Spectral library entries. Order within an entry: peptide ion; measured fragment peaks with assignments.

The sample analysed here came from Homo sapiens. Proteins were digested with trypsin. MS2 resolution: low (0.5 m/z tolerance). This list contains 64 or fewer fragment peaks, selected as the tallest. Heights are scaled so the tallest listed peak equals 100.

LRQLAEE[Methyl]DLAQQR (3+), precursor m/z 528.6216
BEGIN PEAKS
175.12 | 5 y1
210.67 | 3
213.19 | 2
228.10 | 2
242.46 | 4
262.25 | 3
265.96 | 3
267.08 | 3
272.63 | 4
288.25 | 4
303.19 | 18 y2
308.24 | 8 y5++
327.03 | 4
327.66 | 4
342.46 | 4
356.24 | 9 b6++
378.45 | 7
386.93 | 7
414.01 | 17
427.85 | 31 b7++
431.30 | 75 y3
433.35 | 7
437.34 | 10 y7++
485.32 | 63 b8++
498.32 | 11
502.37 | 100 y4
511.35 | 16 b4
516.84 | 20
518.56 | 19
519.55 | 66
541.87 | 47 b9++
554.61 | 11
563.43 | 11
577.38 | 56 b10++
582.38 | 12 b5
598.52 | 11
615.55 | 20 y5
632.67 | 8 b11-H2O++
634.42 | 10
641.38 | 24 b11++
659.53 | 4
689.51 | 8
696.57 | 6
705.63 | 12 b12++
710.57 | 5
711.60 | 18 b6
712.76 | 8 b6 13C
730.43 | 34 y6
731.58 | 4 y6 13C
765.39 | 2
770.74 | 2
809.35 | 2
810.32 | 3
820.89 | 2
844.07 | 4
854.66 | 7 b7
861.55 | 4
873.51 | 4 y7
891.62 | 5
893.40 | 3
894.63 | 6
895.42 | 5
969.50 | 18 b8
985.36 | 3
END PEAKS
Assignment confidence: 0.90

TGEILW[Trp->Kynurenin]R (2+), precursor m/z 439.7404
BEGIN PEAKS
131.07 | 3 a2
140.98 | 1
158.99 | 13 b2
160.10 | 3
174.99 | 10 y1
180.20 | 2
182.17 | 2
187.03 | 2
193.14 | 1
197.03 | 2
213.07 | 1
216.96 | 2
225.32 | 2
229.16 | 2
234.06 | 3
235.10 | 1
237.17 | 2
243.09 | 4
246.20 | 2
247.28 | 1
249.11 | 2
260.20 | 4 a3
272.20 | 4
287.28 | 4
288.12 | 33 b3
289.13 | 5
300.09 | 4
345.09 | 9
351.61 | 18
354.73 | 21
360.20 | 12
361.03 | 17 y5++
365.27 | 33 y2
401.17 | 47 b4
421.32 | 27
422.28 | 26
430.63 | 47 parent-H2O++
431.37 | 35
478.28 | 100 y3
479.29 | 27 y3 13C
496.27 | 5 b5-H2O
514.38 | 14 b5
526.57 | 7
527.51 | 7
557.67 | 5
584.62 | 3
591.38 | 58 y4
592.42 | 15 y4 13C
602.44 | 6
603.50 | 6
620.24 | 4
672.46 | 2
677.48 | 3
686.30 | 1
702.53 | 1
704.29 | 7 b6
705.50 | 3
720.46 | 24 y5
721.47 | 9 y5 13C
777.62 | 7 y6
778.61 | 2 y6 13C
779.50 | 1
END PEAKS
Assignment confidence: 0.90